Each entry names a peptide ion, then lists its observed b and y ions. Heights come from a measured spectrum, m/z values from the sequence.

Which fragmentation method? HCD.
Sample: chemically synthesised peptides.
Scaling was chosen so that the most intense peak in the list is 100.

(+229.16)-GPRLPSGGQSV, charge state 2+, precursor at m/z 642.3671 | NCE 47
(118.086,82.3) "y1"
(205.118,95.2) "y2"
(287.192,100.0) "b1"
(333.177,4.8) "y3"
(375.745,6.5) "b5^2"
(419.261,8.1) "b6^2"
(447.772,11.3) "b7^2"
(476.282,25.8) "b8^2"
(540.346,29.0) "b3"
(583.828,3.2) "b10^2"
(631.305,25.8) "y7"
(653.430,4.8) "b4"
(744.389,3.2) "y8"
(837.514,3.2) "b6"
(900.490,1.6) "y9"
(951.557,17.8) "b8"
(997.543,6.5) "y10"
(1079.616,3.2) "b9"

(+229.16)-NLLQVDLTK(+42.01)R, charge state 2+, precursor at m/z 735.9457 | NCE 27
(175.119,46.0) "y1"
(344.213,36.0) "b1"
(345.224,15.0) "y2"
(446.272,4.0) "y3"
(457.297,42.0) "b2"
(559.356,100.0) "y4"
(564.343,3.0) "y9^2"
(570.381,27.0) "b3"
(674.383,9.0) "y5"
(698.440,20.0) "b4"
(773.452,7.0) "y6"
(797.508,13.0) "b5"
(901.510,13.0) "y7"
(912.535,46.0) "b6"
(1014.594,8.0) "y8"
(1025.619,3.0) "b7"
(1126.667,6.0) "b8"
(1127.678,13.0) "y9"

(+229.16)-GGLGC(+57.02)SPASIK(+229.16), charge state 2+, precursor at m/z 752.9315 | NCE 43
(287.192,35.0) "b1"
(344.213,69.0) "b2"
(372.744,1.0) "y5^2"
(376.276,100.0) "y1"
(457.297,35.0) "b3"
(489.360,19.0) "y2"
(514.319,29.0) "b4"
(576.392,26.0) "y3"
(674.349,30.0) "b5"
(744.482,28.0) "y5"
(761.381,28.0) "b6"
(831.514,6.0) "y6"
(858.434,1.0) "b7"
(929.471,11.0) "b8"
(991.544,2.0) "y7"
(1016.503,9.0) "b9"
(1048.566,4.0) "y8"
(1129.587,2.0) "b10"
(1218.671,1.0) "y10"

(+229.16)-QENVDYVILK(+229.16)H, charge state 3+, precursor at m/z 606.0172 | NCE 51
(156.077,41.0) "y1"
(257.171,3.0) "y2^2"
(358.229,42.0) "b1"
(487.271,55.0) "b2"
(513.335,20.0) "y2"
(601.314,80.0) "b3"
(626.419,8.0) "y3"
(700.383,14.0) "b4"
(739.503,3.0) "y4"
(815.410,100.0) "b5"
(978.473,7.0) "b6"
(1077.541,1.0) "b7"

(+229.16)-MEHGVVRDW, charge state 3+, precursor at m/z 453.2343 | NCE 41
(205.097,2.0) "y1"
(314.160,21.0) "b3^2"
(320.124,4.0) "y2"
(342.670,11.0) "b4^2"
(361.211,49.0) "b1"
(392.205,1.0) "b5^2"
(434.725,2.0) "y7^2"
(476.225,5.0) "y3"
(490.253,100.0) "b2"
(575.294,14.0) "y4"
(627.312,3.0) "b3"
(674.362,6.0) "y5"
(684.334,6.0) "b4"
(731.383,29.0) "y6"
(868.442,2.0) "y7"